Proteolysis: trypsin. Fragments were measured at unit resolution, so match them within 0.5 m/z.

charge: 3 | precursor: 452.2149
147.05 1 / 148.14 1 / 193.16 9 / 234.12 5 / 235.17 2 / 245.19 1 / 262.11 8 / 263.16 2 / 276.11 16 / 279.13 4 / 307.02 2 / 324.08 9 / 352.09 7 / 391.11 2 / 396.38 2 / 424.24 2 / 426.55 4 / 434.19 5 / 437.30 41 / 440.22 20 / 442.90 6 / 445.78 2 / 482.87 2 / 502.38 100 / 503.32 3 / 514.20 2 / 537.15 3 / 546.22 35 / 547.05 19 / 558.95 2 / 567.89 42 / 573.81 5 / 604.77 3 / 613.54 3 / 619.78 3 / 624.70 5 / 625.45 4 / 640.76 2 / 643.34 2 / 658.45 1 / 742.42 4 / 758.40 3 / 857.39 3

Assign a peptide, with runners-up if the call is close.
(+57.02)-YMVIREDEDK
Confidence: fairly confident

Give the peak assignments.
502.38 -> y8^2, 567.89 -> y9^2, 546.22 -> b4-H2O, 193.16 -> a1, 324.08 -> a2, 262.11 -> y2, 352.09 -> b2, 604.77 -> b9^2, 396.38 -> y6^2, 391.11 -> y3

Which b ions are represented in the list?
b2 and b9.

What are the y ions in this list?
y2, y3, y6, y8 and y9.